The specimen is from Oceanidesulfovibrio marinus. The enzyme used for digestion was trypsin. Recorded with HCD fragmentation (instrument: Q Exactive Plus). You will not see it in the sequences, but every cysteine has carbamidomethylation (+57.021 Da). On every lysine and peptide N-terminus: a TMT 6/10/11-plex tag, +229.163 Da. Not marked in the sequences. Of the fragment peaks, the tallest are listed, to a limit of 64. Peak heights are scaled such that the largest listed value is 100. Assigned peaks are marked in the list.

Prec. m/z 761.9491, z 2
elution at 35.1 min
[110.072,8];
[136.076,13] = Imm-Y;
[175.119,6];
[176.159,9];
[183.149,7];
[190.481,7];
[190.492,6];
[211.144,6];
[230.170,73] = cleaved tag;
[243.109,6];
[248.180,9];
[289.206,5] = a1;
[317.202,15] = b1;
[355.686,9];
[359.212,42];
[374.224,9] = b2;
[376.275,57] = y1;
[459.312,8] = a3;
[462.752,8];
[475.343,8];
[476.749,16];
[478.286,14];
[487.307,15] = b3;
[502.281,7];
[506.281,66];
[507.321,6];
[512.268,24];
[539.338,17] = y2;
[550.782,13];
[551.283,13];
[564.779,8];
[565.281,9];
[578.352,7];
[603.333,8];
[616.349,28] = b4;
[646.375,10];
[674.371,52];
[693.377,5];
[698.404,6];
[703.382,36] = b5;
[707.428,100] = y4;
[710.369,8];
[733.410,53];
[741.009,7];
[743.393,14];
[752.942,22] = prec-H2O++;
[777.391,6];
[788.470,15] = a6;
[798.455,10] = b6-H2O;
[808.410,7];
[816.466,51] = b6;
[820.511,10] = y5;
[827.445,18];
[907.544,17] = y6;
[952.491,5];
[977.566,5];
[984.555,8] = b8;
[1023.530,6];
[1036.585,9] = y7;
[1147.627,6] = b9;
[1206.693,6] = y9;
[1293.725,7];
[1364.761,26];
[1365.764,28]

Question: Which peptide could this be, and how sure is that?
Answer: SGLESLPAYK (prob. 99%)

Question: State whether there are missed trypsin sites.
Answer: There are none.

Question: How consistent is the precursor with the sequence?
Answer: Against the calculated m/z of 761.9477, the error is +1.8 ppm.

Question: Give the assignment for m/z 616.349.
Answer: m/z 616.349 is identified as b4, representing the first 4 residues (SGLE), charge 1+.

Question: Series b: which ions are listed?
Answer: b1, b2, b3, b4, b5, b6, b8 and b9.